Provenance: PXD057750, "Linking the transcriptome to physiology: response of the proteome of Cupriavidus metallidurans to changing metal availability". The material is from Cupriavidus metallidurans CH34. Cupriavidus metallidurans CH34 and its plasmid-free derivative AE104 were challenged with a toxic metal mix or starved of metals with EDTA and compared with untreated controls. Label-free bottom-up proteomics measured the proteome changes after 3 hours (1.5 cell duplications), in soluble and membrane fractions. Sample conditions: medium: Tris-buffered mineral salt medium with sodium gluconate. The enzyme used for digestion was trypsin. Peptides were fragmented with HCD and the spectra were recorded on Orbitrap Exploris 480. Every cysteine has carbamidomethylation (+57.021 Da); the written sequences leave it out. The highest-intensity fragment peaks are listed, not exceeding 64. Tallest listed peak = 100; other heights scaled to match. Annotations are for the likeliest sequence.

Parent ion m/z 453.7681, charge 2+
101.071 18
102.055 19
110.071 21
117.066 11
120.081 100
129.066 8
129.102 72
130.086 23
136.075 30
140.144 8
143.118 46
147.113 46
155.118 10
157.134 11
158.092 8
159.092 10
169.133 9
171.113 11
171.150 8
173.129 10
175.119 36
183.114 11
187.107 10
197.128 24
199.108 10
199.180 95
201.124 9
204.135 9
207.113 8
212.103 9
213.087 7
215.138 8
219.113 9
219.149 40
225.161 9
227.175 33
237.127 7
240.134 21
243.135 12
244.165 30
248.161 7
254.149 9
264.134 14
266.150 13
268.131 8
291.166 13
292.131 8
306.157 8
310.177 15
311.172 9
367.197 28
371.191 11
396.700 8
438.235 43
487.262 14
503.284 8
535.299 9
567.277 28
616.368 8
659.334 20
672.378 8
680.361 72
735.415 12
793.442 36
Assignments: y1 (147.113) | y2 (310.177) | y3 (367.197) | y4 (438.235) | y5 (567.277) | y6 (680.361) | y7 (793.442) | b2 (227.175) | y1-18 (129.102) | y1-17 (130.086) | a2 (199.180) | internal AGY (292.131) | internal LEAG (371.191) | imm(E) (102.055) | imm(Y) (136.075)
Peptide call: ILLEAGYK
Estimated probability: 99%
PTMs: none
Intensity explained: 43%
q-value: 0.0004
Observed mass: 905.522 Da
Residues whose order the peaks leave open: none